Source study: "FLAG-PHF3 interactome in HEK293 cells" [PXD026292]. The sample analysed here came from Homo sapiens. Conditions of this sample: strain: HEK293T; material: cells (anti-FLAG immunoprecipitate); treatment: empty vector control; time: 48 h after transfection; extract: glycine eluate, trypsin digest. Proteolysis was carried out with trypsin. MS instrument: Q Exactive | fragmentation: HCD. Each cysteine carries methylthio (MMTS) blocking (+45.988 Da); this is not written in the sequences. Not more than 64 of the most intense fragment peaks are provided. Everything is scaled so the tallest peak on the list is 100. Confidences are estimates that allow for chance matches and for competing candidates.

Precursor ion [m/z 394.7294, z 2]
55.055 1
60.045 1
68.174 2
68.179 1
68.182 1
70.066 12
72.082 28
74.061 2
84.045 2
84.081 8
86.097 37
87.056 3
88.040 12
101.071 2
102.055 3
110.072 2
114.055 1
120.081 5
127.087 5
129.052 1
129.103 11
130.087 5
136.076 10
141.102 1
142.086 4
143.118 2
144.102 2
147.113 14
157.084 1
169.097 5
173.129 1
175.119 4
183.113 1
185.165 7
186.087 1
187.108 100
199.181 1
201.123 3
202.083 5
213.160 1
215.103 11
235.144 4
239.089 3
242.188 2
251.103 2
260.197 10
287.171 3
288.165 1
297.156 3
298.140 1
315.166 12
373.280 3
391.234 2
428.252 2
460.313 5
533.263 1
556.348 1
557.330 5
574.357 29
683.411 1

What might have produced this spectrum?
1. DVNSLLK - high, 99%

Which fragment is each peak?
Imm-S	60.045
Imm-V	72.082
Imm-K-NH3	84.081
Imm-L/I	86.097
Imm-N	87.056
a1	88.040
y1-H2O	129.103
y1-NH3	130.087
y1	147.113
internal SL-CO	173.129
internal SL-H2O	183.113
a2	187.108
internal SL	201.123
internal NS	202.083
b2	215.103
y2-H2O	242.188
y2	260.197
internal NSL-H2O	297.156
internal NSL	315.166
y3	373.280
internal NSLL	428.252
y4	460.313
y5-H2O	556.348
y5-NH3	557.330
y5	574.357